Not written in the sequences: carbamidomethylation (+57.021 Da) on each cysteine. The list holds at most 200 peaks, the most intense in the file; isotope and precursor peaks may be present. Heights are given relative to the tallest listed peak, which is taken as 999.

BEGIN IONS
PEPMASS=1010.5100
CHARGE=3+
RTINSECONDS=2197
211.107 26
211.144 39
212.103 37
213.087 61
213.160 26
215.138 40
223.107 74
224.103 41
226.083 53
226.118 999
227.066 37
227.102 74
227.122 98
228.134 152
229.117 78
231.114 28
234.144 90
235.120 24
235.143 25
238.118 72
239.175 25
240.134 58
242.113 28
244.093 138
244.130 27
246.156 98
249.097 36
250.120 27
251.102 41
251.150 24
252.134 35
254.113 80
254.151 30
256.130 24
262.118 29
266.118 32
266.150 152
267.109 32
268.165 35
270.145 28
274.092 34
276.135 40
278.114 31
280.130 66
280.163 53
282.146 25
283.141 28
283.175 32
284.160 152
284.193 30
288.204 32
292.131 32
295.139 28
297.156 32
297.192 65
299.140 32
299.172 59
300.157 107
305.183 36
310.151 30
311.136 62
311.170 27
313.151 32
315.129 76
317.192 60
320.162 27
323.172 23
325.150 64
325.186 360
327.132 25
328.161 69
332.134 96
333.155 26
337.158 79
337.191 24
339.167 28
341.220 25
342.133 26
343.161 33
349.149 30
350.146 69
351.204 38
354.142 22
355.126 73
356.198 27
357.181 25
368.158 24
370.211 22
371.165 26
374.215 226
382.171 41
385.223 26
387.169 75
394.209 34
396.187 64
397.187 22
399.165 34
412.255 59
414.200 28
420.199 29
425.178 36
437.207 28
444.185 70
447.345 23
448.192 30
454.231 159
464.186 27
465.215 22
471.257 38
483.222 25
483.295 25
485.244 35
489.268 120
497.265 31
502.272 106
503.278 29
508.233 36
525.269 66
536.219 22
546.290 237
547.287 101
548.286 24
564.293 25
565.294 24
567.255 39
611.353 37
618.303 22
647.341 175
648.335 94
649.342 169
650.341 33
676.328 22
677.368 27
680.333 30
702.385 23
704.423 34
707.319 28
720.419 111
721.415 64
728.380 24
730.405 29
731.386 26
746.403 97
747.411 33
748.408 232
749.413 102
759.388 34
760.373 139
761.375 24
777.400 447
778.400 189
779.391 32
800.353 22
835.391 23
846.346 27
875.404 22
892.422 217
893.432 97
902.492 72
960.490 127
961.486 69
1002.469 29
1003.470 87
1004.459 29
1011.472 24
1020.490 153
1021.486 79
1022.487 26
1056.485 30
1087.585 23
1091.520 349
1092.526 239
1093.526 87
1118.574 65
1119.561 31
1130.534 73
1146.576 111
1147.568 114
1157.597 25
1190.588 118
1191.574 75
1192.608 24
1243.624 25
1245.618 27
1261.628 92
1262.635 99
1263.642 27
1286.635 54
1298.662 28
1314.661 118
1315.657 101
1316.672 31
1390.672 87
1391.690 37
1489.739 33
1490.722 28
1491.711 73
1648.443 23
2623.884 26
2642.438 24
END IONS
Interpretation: ALVQAQHPDWPAPQVEAVAQDQFQGAAR selected as M+1
Estimated confidence: 0.90
Other contenders: n/a
Mods: none | Molecular formula: C134H202N40O41 | Protein match: Hyaluronidase-1 (HYAL1, Q12794) | Residues: 153-180 | Protein's organism: Homo sapiens | Neutral mass: 3028.508 Da (M+1 peak) | Order not shown by the fragments: A1-V3, P8-D9, P13-Q14, A27-R28
Annotated peaks: {"246.156": "y2", "317.192": "y3", "374.215": "y4", "502.272": "y5", "649.342": "y6", "777.400": "y7", "892.422": "y8", "1020.490": "y9", "1091.520": "y10", "1190.588": "y11", "1261.628": "y12", "1390.672": "y13", "1489.739": "y14", "284.193": "b3", "412.255": "b4", "483.295": "b5", "611.353": "b6", "748.408": "b7", "960.490": "b9", "1146.576": "b10", "1243.624": "b11", "1314.661": "b12", "485.244": "y5-NH3", "760.373": "y7-NH3", "875.404": "y8-NH3", "1002.469": "y9-H2O", "1003.470": "y9-NH3", "730.405": "b7-H2O", "731.386": "b7-NH3", "720.419": "a7", "1118.574": "a10", "266.150": "int PAP", "282.146": "int VEA-H2O", "297.156": "int APQ", "299.172": "int VQA", "300.157": "int VEA", "315.129": "int AQD", "325.186": "int PQV", "328.161": "int QAQ", "333.155": "int FQG", "341.220": "int LVQ", "350.146": "int HPD", "370.211": "int AVAQ", "394.209": "int PAPQ", "399.165": "int PDW", "414.200": "int VAQD", "454.231": "int PQVE", "525.269": "int PQVEA", "567.255": "int PDWPA", "503.278": "y5 isotope", "650.341": "y6 isotope", "749.413": "b7 isotope", "761.375": "y7-NH3 isotope", "778.400": "y7 isotope", "893.432": "y8 isotope", "961.486": "b9 isotope", "1021.486": "y9 isotope", "1022.487": "y9 2nd isotope", "1092.526": "y10 isotope", "1093.526": "y10 2nd isotope", "1262.635": "y12 isotope", "1263.642": "y12 2nd isotope", "1315.657": "b12 isotope"}

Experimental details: The sample was prepared from Homo sapiens. Sample conditions: material: urinary exosomes. Enzyme used for proteolysis: trypsin. Method used for fragmentation: HCD.